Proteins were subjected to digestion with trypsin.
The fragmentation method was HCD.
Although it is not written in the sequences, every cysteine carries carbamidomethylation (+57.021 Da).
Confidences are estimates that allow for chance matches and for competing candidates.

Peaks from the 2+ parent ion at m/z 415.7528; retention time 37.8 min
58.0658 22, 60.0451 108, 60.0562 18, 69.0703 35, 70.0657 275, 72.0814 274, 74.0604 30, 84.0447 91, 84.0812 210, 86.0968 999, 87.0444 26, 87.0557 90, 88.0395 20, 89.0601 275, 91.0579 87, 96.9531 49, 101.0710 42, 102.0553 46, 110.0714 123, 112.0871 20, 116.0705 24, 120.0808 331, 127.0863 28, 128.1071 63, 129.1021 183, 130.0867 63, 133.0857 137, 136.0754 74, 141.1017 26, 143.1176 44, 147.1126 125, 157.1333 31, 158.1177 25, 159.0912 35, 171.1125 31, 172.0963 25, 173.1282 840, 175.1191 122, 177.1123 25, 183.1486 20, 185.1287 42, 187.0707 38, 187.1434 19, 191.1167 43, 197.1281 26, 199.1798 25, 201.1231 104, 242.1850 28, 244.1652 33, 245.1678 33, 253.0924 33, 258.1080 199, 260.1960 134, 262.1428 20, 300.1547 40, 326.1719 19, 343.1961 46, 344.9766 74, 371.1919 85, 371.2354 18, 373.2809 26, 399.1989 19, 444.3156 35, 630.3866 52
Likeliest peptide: SIADALLK
Certainty: 95%
Mods: none
Intensity explained: 54%
Backbone bonds with an ion: 5 of 7
Order taken from the database: S1-I2, A3-D4
Ion assignments: {"immonium L/I": 86.0968, "a_2": 173.1282, "immonium K-NH3": 84.0812, "ADA internal": 258.1080, "y_1-H2O": 129.1021, "y_2": 260.1960, "y_1": 147.1126, "a_1": 60.0451, "b_2": 201.1231, "IADA internal": 371.1919, "y_1-NH3": 130.0867, "y_6": 630.3866, "IA internal": 185.1287, "IAD internal": 300.1547, "AD internal": 187.0707, "y_4": 444.3156, "a_3": 244.1652, "IA-CO internal": 157.1333, "y_2-H2O": 242.1850, "y_3": 373.2809, "immonium D": 88.0395}